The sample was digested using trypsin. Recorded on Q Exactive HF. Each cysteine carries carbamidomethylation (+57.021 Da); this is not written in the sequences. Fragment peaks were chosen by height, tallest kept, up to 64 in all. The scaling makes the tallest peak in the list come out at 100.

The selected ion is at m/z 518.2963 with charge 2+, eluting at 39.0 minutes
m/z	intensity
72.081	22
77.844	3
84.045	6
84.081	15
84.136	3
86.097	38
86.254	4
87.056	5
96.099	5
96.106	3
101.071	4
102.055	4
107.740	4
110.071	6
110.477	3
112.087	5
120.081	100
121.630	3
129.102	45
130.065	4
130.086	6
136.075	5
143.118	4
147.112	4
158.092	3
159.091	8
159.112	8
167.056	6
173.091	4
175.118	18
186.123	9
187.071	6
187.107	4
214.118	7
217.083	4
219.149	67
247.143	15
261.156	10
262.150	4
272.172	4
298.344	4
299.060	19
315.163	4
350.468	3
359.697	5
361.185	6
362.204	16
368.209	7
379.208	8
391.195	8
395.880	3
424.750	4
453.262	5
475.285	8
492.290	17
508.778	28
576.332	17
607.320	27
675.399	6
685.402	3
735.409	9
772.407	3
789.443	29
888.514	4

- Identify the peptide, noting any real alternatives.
  FVNVTLTGGK
Estimated confidence: secure

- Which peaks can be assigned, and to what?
  imm V = 72.081, imm K-NH3 = 84.081, imm L/I = 86.097, imm N = 87.056, imm F = 120.081, y1-H2O = 129.102, y1-NH3 = 130.086, y1 = 147.112, y2-H2O = 186.123, y2-NH3 = 187.107, int(VN) = 214.118, a2 = 219.149, b2 = 247.143, y3 = 261.156, int(NVT) = 315.163, b3 = 361.185, y4 = 362.204, y5 = 475.285, y6 = 576.332, y7 = 675.399, y8-NH3 = 772.407, y8 = 789.443, y9 = 888.514

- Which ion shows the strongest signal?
  Assignment for m/z 120.081: imm F, i.e. the immonium ion of phenylalanine.